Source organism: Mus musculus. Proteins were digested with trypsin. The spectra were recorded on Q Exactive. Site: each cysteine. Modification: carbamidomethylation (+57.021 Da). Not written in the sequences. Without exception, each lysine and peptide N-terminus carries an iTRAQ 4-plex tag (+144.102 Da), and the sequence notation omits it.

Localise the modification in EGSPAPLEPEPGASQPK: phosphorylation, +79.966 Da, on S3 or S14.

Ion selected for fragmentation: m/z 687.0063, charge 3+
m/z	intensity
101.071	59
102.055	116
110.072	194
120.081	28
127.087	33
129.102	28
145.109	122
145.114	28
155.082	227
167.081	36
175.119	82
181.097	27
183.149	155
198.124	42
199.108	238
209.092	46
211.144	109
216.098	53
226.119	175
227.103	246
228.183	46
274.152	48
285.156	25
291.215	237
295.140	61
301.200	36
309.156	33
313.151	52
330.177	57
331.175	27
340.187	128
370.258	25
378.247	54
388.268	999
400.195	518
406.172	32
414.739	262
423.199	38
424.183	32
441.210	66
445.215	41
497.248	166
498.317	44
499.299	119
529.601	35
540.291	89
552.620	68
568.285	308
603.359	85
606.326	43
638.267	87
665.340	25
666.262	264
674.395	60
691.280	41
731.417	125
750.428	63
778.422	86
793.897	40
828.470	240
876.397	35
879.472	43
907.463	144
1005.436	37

S3 fits y7²⁺ at 414.739, b5 at 666.262 and y7 at 828.470; the alternative, S14, fails to. S3 is the modified position, so the peptide reads EGS(ph)PAPLEPEPGASQPK.

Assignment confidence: 99%
Fragment assignments:
| m/z | ion |
|---|---|
| 101.071 | imm. Q |
| 102.055 | imm. E |
| 127.087 | PG-CO internal |
| 145.109 | intact tag |
| 155.082 | PG internal |
| 183.149 | PL-CO internal |
| 198.124 | QP-CO internal |
| 199.108 | EP-CO internal |
| 209.092 | EP-H2O internal |
| 211.144 | PL internal |
| 216.098 | SQ internal |
| 226.119 | QP internal |
| 227.103 | EP internal |
| 274.152 | b1 |
| 291.215 | y1 |
| 295.140 | SQP-H2O internal |
| 313.151 | SQP internal |
| 331.175 | b2 |
| 340.187 | PLE internal |
| 370.258 | y2-H2O |
| 388.268 | y2 |
| 400.195 | b3-H3PO4 |
| 414.739 | y7²⁺ |
| 441.210 | PGASQ internal |
| 497.248 | b4-H3PO4 |
| 498.317 | y3-H2O |
| 499.299 | y3-NH3 |
| 568.285 | b5-H3PO4 |
| 603.359 | y4 |
| 638.267 | a5 |
| 665.340 | b6-H3PO4 |
| 666.262 | b5 |
| 674.395 | y5 |
| 731.417 | y6 |
| 778.422 | b7-H3PO4 |
| 828.470 | y7 |
| 876.397 | b7 |
| 907.463 | b8-H3PO4 |
| 1005.436 | b8 |